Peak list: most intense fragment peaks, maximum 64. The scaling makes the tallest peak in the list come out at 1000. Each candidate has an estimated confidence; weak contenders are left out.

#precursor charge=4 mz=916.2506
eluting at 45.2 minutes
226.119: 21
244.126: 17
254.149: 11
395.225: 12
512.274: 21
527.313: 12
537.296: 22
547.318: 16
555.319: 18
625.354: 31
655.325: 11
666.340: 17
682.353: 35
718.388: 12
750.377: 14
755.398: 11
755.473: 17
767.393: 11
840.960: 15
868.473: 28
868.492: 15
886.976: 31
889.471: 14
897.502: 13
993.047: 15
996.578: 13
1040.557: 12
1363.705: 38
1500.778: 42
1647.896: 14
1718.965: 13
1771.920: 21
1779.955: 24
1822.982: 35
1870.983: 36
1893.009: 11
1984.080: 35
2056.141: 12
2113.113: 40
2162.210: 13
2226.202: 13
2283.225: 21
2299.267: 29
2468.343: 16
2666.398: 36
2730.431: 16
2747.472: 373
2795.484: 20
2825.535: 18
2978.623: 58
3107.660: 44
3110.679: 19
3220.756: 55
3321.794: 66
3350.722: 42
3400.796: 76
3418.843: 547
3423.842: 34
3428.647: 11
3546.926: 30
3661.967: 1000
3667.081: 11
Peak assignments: 395.225 is y3; 537.296 is y5; 666.340 is y6; 767.393 is y7; 1363.705 is y13; 682.353 is y13(2+); 1500.778 is y14; 1771.920 is y17; 1870.983 is y18; 1984.080 is y19; 2113.113 is y20; 2226.202 is y21; 2283.225 is y22; 2468.343 is y24; 2666.398 is y26; 889.471 is y26(3+); 2978.623 is y29; 3107.660 is y30; 3220.756 is y31; 3321.794 is y32; 3418.843 is y33; 3546.926 is y34; 244.126 is b2; 555.319 is b5; 755.398 is b7; 868.473 is b8; 996.578 is b9; 547.318 is b10(2+); 2162.210 is b21; 2299.267 is b22; 750.377 is y7-NH3; 3400.796 is y33-H2O; 226.119 is b2-H2O; 3350.722 is b33-H2O; 3661.967 is precursor; 512.274 is internal-PTLEA; 625.354 is internal-PTLEAL
Shortlist:
- DKPTLEALKPTGQGLELVAVTHPTDVIATEAATFK, 99%
Formula: C164H269N41O53; Error: +3.2 ppm; Share of listed intensity explained: 77%; Cleavages seen: 23 of 34; Species: Caulobacter vibrioides; Order not fixed by the main ion series: G12-Q13, A19-T21, P23-A28, T33-K35

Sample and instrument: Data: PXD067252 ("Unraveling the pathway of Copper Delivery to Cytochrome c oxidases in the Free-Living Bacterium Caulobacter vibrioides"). Organism of origin: Caulobacter vibrioides NA1000. Conditions of this sample: strain: NA1000; material: whole cells. Protease used: trypsin. Instrument for these spectra: timsTOF Pro.